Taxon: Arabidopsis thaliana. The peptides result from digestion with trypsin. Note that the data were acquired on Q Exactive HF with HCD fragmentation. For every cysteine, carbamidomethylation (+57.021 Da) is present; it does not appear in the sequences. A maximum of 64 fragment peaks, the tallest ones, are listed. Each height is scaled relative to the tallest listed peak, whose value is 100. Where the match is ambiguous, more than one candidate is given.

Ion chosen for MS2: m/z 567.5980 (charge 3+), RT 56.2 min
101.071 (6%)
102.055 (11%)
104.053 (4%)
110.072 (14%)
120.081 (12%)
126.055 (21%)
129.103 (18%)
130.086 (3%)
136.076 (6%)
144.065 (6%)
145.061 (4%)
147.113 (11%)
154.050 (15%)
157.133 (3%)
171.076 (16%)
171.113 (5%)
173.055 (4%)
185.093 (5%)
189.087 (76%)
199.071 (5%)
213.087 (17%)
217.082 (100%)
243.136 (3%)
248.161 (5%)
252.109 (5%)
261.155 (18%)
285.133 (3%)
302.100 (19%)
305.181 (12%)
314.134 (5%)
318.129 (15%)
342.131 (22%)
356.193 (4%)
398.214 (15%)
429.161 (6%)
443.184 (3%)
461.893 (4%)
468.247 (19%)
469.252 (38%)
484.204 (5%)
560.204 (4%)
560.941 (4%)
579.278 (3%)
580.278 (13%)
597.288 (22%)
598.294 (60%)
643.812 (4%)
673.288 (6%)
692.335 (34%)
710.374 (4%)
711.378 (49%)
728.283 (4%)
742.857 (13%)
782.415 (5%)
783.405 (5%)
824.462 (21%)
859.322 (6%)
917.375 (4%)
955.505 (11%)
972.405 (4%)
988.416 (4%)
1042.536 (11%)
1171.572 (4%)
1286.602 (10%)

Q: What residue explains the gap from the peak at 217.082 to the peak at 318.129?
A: The spacing comes out at 101.047. That corresponds to threonine (T), residue mass 101.048.

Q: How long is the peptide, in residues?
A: Residues: 15.

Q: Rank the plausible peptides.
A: SETPDESMLLEAHNK (99%)

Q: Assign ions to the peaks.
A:
| m/z | ion |
|---|---|
| 147.113 | y1 +K |
| 261.155 | y2 +N |
| 398.214 | y3 +H |
| 469.252 | y4 +A |
| 598.294 | y5 +E |
| 711.378 | y6 +L |
| 356.193 | y6^2 |
| 824.462 | y7 +L |
| 955.505 | y8 +M |
| 1042.536 | y9 +S |
| 1171.572 | y10 +E |
| 1286.602 | y11 +D |
| 643.812 | y11^2 |
| 692.335 | y12^2 +P |
| 461.893 | y12^3 |
| 742.857 | y13^2 +T |
| 217.082 | b2 +SE |
| 318.129 | b3 +T |
| 129.103 | y1-18 |
| 130.086 | y1-17 |
| 580.278 | y5-18 |
| 199.071 | b2-18 |
| 972.405 | b9-18 |
| 189.087 | a2 |
| 185.093 | internal PD-28 |
| 213.087 | internal PD |
| 252.109 | internal HN |
| 314.134 | internal TPD |
| 342.131 | internal PDE |
| 429.161 | internal PDES |
| 560.204 | internal PDESM |
| 673.288 | internal PDESML |
| 102.055 | immonium E |
| 104.053 | immonium M |
| 110.072 | immonium H |